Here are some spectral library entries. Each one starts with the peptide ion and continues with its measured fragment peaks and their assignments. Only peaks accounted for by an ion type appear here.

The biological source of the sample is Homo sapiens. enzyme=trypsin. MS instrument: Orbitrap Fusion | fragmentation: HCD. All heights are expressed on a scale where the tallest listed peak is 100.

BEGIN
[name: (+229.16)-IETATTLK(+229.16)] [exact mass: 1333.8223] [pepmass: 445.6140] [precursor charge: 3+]
175.107, 3% int. TT-CO
185.091, 9% int. TT-H2O
203.103, 3% int. TT
230.169, 35% tag ion
245.183, 3% y2(2+)
315.257, 8% a1
343.253, 17% b1
359.249, 2% y1-NH3
376.274, 100% y1
472.295, 35% b2
489.358, 44% y2
545.352, 8% a3
555.332, 15% b3-H2O
573.342, 45% b3
590.406, 19% y3
626.373, 4% b4-H2O
644.379, 27% b4
691.454, 4% y4
727.418, 15% b5-H2O
745.424, 7% b5
828.466, 6% b6-H2O
846.480, 2% b6
END
Probability: 0.99

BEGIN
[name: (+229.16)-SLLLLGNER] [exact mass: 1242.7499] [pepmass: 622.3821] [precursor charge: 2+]
158.092, 11% y1-NH3
175.119, 57% y1
230.170, 100% tag ion
287.133, 6% y2-NH3
289.207, 11% a1
317.201, 26% b1
401.180, 8% y3-NH3
402.292, 11% a2
430.286, 33% b2
475.225, 9% y4
543.370, 60% b3
588.310, 13% y5
613.379, 8% precursor-H2O(2+)
656.453, 48% b4
701.396, 16% y6
769.541, 11% b5
814.480, 14% y7
826.563, 8% b6
927.563, 11% y8
END
Probability: 0.99